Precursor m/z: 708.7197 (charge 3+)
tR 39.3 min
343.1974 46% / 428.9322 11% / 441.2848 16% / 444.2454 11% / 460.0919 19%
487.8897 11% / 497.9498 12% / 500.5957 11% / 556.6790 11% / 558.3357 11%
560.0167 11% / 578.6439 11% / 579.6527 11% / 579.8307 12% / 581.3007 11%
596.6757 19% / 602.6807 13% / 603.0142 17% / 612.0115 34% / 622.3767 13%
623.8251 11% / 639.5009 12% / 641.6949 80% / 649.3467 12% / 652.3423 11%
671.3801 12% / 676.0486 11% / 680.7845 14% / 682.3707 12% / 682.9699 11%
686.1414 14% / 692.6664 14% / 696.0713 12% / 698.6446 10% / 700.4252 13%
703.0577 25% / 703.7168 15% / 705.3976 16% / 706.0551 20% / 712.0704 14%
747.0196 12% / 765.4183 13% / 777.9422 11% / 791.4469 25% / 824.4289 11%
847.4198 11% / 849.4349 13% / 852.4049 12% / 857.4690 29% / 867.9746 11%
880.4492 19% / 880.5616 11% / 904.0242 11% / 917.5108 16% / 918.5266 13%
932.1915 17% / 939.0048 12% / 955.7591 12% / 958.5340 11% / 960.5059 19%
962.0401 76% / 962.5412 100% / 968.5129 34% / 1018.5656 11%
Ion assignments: y4 at 343.1974, y5 at 444.2454, y6 at 581.3007, y18³⁺ at 641.6949, y7 at 652.3423, precursor-NH3³⁺ at 703.0577, y8 at 765.4183, y9 at 880.4492, y18²⁺ at 962.0401, y18²⁺ iso1 at 962.5412, b18²⁺ at 968.5129
Potential peptides:
- NSPLVSRLTLYDIAHTPGVA: probable
Error: -0.1 ppm | Matched intensity: 37% | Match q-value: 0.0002 | Protein's organism: Mus musculus | Precursor neutral mass: 2123.137 Da | Residues the ladder does not order: N1-S2, P3-Y11, P17-G18, V19-A20

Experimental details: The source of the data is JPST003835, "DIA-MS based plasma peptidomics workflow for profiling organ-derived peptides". Sample: Mus musculus. Conditions of this sample: material: cerebellum; extract: endogenous peptide extract. Digestion enzyme: none used. Instrument for these spectra: timsTOF HT.